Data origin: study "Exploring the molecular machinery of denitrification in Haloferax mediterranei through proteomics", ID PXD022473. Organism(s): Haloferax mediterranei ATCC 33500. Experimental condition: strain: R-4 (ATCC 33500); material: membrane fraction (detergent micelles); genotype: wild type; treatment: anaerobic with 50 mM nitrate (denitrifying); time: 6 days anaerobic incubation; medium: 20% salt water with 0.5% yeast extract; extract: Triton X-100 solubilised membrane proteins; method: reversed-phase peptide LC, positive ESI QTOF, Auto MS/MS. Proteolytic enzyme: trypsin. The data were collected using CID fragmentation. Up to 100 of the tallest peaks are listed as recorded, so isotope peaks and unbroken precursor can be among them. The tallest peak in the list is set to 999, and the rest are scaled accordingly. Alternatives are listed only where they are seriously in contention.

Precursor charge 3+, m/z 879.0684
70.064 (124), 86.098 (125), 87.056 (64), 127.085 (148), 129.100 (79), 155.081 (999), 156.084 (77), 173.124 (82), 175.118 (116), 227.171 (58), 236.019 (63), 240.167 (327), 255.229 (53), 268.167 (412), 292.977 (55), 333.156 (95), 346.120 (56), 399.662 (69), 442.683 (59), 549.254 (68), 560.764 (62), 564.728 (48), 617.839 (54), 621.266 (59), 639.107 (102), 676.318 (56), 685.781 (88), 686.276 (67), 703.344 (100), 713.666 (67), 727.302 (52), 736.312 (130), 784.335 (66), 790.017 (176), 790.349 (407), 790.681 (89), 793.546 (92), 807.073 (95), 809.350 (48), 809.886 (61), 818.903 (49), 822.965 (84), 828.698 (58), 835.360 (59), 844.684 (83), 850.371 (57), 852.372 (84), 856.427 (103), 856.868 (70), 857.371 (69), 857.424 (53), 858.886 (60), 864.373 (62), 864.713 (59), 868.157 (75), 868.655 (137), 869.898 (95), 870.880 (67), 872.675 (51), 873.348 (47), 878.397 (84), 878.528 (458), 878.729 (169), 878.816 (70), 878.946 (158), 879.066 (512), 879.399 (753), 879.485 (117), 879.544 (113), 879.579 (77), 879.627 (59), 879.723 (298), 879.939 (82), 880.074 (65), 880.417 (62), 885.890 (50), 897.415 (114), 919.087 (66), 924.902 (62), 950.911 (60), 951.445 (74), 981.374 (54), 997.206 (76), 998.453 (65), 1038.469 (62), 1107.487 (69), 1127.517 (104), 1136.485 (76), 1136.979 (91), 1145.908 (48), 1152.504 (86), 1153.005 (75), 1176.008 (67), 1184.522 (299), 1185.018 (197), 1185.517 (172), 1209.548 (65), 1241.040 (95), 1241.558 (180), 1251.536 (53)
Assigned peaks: 897.415: y7 | 998.453: y8 +T | 1127.517: y9 +E | 1107.487: y18^2+ | 1184.522: y20^2+ +PG | 790.017: y20^3+ | 1241.040: y21^2+ +L | 155.081: b2 +GP | 268.167: b3 +L | 869.898: b16^2+ | 1176.008: y20-NH3^2+ | 127.085: a2 | 240.167: a3 | 879.066: precursor^3+ | 70.064: imm(P) | 86.098: imm(L/I) | 156.084: b2 iso1 | 790.349: y20^3+ iso1 | 790.681: y20^3+ iso2 | 879.399: precursor^3+ iso1 | 1185.018: y20^2+ iso1 | 1185.517: y20^2+ iso2
Proposed sequence: GPLPGAM(ox)WSHTEDLETYETDLEK
Confidence in the match: fairly high
Calculated mass: 2634.1796 Da
Precursor error: +1.4 ppm
Bonds covered: 6 of 22
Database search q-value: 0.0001
Stretches of unproven order: G1-P2, P4-G5, A6-L14, Y17-K23